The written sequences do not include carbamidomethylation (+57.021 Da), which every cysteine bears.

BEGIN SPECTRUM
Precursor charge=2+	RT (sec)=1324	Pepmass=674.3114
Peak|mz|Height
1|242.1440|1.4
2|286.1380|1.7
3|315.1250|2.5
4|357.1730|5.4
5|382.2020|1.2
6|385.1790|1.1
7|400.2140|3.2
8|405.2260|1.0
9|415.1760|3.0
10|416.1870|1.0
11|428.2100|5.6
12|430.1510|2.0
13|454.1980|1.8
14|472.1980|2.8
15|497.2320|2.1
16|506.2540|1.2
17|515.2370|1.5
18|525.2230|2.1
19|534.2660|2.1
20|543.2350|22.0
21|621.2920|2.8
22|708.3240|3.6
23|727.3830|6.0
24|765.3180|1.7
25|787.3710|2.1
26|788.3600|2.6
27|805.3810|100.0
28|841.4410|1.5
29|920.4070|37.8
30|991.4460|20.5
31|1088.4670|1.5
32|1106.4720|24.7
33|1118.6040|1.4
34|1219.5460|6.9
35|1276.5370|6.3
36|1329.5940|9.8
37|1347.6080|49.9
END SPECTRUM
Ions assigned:
405.23 → y3+
534.27 → y4+
621.29 → y5+
708.32 → y6+
805.38 → y7+
920.41 → y8+
991.45 → y9+
1106.47 → y10+
1219.55 → y11+
242.14 → b3+
357.17 → b4+
428.21 → b5+
543.24 → b6+
787.37 → y7-H2O+
788.36 → y7-NH3+
1088.47 → y10-H2O+
525.22 → b6-H2O+
400.21 → a5+
1347.61 → p+
286.14 → internal GLD
415.18 → internal LDAD
Likeliest peptide: AGLDADPSSEVMR
ID confidence: near certain, 99%
Modifications: none; Formula: C54H90N16O22S; Error: -4.0 ppm; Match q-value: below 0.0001; Source protein: STI1 domain-containing protein (PDIGIT_LOCUS1198, A0A9W4XDS8); Taxon: Periconia digitata; Observed mass: 1346.608 Da; Stretches of unproven order: A1-G2, V11-R13

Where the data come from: Sample organism: Periconia digitata. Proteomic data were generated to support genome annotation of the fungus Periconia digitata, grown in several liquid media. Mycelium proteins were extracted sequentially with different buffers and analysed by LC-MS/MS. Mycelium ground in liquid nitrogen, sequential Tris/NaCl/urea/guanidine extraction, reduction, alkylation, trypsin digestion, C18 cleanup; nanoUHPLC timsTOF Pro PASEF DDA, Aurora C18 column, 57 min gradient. Conditions of this sample: strain: Y3 (CNCM I-4278); material: mycelium. Protein cleavage by trypsin. Instrument for these spectra: timsTOF Pro.